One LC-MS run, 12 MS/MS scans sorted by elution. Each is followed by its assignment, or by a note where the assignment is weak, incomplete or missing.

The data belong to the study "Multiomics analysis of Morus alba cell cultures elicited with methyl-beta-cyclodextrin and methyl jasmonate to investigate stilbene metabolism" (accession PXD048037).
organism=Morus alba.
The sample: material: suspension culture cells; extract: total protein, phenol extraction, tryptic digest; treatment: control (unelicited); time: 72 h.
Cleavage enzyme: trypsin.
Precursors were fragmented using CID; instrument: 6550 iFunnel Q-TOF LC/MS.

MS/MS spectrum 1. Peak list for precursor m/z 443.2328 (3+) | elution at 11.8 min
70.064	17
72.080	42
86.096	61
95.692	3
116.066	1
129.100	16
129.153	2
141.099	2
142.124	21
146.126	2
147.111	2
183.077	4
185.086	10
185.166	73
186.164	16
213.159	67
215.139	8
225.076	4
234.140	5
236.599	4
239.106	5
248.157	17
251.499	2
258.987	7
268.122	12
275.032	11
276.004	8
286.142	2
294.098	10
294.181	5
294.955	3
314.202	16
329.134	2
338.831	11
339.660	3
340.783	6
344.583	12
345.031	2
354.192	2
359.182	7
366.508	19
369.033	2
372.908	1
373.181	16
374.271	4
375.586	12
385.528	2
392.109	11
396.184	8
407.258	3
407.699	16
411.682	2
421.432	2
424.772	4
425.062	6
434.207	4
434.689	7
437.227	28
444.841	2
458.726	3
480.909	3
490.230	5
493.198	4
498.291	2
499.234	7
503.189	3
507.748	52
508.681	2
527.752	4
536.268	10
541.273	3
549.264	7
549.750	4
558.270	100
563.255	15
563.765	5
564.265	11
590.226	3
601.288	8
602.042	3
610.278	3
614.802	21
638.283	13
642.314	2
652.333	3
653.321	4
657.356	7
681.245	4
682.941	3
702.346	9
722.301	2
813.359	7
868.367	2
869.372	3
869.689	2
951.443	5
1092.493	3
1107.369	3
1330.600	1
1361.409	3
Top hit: not identified

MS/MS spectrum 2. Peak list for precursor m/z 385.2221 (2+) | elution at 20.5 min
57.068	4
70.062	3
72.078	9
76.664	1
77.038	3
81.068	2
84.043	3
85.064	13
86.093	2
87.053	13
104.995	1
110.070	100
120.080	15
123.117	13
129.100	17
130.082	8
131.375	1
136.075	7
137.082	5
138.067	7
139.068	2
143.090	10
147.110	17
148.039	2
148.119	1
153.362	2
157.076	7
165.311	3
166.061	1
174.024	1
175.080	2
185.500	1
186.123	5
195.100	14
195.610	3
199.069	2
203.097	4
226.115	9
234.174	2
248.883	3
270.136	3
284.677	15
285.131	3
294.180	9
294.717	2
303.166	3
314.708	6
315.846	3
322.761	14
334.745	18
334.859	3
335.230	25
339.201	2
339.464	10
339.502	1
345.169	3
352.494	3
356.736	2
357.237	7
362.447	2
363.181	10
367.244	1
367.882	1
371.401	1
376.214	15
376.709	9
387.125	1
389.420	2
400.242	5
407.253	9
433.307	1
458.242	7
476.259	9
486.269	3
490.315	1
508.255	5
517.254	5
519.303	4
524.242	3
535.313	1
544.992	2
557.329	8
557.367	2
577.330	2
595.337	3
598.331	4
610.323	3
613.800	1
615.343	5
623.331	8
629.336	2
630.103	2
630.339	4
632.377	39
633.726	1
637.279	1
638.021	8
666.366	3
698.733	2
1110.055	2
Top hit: unassigned

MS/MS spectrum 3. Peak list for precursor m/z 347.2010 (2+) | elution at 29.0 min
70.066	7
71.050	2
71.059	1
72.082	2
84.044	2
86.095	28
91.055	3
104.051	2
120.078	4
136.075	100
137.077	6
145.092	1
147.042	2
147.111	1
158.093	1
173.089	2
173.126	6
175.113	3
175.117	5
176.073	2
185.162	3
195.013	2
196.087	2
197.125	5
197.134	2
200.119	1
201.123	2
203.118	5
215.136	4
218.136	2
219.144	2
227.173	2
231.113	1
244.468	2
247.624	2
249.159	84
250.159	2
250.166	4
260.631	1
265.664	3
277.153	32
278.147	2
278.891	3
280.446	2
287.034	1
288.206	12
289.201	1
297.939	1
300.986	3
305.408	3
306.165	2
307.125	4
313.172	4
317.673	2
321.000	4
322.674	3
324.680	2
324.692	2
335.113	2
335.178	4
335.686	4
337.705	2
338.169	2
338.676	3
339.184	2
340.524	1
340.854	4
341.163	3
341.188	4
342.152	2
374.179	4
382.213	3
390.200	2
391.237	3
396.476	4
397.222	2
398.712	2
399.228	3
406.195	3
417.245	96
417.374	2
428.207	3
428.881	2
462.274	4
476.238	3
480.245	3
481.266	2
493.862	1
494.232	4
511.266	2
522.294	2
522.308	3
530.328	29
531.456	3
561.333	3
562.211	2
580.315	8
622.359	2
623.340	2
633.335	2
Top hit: unknown

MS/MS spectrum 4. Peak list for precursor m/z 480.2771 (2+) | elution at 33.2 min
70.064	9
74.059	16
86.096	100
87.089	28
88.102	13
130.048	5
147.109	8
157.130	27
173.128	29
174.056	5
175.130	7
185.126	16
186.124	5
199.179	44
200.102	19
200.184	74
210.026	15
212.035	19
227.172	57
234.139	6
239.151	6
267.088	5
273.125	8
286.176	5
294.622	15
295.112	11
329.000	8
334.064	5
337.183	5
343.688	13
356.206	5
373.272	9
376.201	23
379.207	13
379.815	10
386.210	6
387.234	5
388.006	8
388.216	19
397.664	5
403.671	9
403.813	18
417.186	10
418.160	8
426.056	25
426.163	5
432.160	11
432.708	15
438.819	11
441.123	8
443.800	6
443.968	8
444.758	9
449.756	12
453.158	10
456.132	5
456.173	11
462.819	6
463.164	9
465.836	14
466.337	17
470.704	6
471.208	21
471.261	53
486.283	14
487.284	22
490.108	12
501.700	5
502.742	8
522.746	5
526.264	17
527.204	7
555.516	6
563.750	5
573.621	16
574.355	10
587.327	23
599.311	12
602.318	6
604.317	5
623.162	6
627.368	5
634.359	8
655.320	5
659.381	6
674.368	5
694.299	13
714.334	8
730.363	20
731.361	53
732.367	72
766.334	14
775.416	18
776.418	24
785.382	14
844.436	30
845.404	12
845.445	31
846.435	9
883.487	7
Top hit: no peptide assigned

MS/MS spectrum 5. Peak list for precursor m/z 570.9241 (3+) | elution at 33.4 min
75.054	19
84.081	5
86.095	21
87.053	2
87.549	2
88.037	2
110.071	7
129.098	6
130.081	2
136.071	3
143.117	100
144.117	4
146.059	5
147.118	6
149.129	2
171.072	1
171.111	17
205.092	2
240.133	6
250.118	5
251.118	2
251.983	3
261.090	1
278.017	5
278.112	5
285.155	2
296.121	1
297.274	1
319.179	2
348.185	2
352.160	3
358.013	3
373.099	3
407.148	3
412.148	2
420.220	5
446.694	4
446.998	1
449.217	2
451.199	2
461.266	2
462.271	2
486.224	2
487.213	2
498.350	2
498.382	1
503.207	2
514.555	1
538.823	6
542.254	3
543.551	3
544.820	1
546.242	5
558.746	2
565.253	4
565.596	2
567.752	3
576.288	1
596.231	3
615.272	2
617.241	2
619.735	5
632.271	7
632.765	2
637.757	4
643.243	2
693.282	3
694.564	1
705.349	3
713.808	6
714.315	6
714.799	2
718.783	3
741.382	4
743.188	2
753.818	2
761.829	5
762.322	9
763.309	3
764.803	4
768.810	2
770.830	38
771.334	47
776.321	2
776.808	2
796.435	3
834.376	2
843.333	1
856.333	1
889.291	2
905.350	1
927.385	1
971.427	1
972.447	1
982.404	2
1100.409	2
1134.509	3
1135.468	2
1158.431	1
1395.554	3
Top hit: unidentified

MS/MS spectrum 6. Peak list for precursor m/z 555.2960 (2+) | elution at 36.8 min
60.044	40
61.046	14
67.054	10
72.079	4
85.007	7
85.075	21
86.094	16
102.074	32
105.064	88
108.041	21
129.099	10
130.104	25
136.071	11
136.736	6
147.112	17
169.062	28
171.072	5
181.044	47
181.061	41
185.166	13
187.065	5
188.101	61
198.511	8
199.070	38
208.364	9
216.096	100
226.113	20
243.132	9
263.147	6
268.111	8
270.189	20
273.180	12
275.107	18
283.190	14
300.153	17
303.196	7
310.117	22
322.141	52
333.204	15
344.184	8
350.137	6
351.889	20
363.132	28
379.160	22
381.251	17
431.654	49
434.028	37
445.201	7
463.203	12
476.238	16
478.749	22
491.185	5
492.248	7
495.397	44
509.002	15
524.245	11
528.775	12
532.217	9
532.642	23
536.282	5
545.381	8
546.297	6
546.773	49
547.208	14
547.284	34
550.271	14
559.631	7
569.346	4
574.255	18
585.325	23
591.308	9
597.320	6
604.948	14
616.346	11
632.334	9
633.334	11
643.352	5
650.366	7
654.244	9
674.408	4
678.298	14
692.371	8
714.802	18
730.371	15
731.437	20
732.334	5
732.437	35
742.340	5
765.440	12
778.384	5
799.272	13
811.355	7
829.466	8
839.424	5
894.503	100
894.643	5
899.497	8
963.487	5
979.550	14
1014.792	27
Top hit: unknown

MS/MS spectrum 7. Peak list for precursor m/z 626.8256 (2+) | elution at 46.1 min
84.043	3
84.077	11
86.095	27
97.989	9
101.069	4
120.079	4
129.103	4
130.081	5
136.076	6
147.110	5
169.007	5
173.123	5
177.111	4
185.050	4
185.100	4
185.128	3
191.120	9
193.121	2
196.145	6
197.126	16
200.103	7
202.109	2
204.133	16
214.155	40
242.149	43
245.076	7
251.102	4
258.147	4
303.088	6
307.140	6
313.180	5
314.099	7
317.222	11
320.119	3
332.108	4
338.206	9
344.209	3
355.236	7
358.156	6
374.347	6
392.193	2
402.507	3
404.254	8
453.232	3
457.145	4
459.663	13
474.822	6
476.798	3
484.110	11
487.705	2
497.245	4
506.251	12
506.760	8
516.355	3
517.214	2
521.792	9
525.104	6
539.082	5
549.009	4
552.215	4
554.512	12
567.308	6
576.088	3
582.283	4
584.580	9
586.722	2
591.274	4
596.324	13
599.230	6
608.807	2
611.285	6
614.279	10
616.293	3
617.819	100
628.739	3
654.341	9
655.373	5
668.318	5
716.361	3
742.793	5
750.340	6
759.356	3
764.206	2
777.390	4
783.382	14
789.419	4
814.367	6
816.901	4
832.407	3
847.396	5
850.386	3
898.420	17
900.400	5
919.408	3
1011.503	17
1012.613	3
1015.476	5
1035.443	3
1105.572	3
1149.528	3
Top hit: no confident match

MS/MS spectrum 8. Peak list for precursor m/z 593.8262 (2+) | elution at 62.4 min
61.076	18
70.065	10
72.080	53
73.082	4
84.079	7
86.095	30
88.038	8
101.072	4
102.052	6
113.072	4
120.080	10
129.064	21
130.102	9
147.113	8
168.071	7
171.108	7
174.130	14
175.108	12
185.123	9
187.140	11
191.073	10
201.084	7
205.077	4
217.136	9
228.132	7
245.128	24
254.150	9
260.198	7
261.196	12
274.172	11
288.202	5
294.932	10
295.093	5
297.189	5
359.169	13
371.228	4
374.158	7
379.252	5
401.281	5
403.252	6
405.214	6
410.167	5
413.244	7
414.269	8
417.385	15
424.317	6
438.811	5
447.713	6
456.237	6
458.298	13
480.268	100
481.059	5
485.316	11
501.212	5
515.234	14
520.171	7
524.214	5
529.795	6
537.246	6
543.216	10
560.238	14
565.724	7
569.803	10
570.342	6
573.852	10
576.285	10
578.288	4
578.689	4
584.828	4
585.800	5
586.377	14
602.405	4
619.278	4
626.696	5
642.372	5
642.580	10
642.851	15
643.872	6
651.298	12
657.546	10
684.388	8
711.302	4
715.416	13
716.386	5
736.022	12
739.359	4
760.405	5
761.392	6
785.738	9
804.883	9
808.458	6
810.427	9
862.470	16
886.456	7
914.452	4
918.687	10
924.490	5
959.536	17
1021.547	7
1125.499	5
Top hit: AGVPFEQGLLR, probability 0.70
Fragment matches: 70.065 -> imm(P), 72.080 -> imm(V), 86.095 -> imm(L/I), 101.072 -> a2, 120.080 -> imm(F), 129.064 -> b2, 228.132 -> b3, 254.150 -> int(GVP), 288.202 -> y2, 401.281 -> y3, 458.298 -> y4, 480.268 -> y8^2, 529.795 -> y9^2, 584.828 -> parent-H2O^2, 586.377 -> y5, 715.416 -> y6, 862.470 -> y7, 959.536 -> y8

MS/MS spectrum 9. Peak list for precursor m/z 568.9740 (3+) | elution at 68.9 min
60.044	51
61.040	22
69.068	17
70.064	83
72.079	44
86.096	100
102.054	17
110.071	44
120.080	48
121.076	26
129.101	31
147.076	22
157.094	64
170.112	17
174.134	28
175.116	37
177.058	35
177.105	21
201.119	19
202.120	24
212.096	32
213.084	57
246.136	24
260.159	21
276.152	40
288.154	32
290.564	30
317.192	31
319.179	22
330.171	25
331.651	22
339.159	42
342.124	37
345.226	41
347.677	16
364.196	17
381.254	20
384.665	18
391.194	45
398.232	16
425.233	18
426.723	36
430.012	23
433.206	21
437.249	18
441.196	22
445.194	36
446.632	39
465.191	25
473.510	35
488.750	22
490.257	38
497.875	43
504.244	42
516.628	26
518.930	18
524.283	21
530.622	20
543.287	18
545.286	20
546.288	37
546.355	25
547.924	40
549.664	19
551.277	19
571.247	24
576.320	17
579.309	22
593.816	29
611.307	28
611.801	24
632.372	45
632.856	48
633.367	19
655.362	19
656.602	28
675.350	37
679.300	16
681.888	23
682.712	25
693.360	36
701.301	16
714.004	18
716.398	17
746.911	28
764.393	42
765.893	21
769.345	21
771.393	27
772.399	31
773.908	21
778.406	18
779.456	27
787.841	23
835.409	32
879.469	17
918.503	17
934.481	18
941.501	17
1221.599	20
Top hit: GKIDSNGVVAAFLEER, probability 0.50
Fragment matches: 60.044 -> imm(S), 72.079 -> imm(V), 86.096 -> imm(L/I), 102.054 -> imm(E), 120.080 -> imm(F), 175.116 -> y1, 433.206 -> y3, 546.288 -> y4, 593.816 -> y11-H2O^2, 675.350 -> y5-H2O, 693.360 -> y5, 764.393 -> y6, 765.893 -> b15^2, 771.393 -> b8, 934.481 -> y8, 941.501 -> b10

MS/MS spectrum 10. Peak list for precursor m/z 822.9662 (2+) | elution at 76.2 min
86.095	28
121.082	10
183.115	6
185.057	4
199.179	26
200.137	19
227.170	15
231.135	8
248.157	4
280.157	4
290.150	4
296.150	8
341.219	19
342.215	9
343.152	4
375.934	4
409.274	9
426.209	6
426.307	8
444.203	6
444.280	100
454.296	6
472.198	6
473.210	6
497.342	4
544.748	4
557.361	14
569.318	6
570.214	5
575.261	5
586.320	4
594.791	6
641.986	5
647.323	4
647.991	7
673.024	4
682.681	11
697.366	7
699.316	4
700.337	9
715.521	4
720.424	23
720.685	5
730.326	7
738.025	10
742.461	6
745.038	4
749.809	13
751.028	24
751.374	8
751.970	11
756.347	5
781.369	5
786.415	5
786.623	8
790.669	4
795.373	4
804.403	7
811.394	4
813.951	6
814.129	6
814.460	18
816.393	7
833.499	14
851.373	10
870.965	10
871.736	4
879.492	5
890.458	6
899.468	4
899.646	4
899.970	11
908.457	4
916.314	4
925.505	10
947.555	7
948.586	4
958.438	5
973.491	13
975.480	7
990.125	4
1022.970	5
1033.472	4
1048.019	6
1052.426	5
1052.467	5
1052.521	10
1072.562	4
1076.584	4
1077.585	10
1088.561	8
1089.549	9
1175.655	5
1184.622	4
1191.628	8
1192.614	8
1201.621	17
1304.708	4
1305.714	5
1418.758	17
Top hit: no reliable match

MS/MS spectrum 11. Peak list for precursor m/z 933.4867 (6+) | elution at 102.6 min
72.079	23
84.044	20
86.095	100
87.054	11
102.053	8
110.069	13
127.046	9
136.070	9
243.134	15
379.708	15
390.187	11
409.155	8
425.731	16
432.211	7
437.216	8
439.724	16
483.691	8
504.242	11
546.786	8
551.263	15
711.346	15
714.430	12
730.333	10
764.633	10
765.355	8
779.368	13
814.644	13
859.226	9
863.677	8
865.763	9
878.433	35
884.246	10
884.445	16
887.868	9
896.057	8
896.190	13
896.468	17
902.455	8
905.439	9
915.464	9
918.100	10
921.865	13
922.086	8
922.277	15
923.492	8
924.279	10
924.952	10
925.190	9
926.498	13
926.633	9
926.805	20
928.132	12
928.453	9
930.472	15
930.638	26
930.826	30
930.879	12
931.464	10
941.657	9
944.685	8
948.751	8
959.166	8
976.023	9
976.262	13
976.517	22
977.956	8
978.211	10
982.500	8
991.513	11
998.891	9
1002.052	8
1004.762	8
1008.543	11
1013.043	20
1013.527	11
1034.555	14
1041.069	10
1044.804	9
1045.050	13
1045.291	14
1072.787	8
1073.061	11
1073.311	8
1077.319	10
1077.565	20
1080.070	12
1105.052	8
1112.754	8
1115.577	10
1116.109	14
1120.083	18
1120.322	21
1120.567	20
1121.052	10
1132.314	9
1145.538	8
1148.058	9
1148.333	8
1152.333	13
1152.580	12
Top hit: no confident match

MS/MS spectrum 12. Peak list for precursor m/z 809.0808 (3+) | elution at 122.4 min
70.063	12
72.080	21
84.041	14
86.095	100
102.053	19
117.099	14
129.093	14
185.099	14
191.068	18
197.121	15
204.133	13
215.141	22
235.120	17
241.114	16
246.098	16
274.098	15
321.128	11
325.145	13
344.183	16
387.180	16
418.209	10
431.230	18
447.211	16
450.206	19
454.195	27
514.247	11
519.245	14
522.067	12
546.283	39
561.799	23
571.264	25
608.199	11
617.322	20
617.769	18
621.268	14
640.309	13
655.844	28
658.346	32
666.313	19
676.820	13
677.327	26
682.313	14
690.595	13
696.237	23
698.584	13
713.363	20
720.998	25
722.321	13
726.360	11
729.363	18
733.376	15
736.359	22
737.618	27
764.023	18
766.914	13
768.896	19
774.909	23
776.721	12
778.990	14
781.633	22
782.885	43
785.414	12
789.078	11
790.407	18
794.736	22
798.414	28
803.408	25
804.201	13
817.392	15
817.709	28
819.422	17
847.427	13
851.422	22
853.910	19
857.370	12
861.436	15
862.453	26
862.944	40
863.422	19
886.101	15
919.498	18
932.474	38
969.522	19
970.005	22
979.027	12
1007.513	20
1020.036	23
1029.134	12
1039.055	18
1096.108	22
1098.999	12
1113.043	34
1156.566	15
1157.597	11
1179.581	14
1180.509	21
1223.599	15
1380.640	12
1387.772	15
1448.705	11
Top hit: unassigned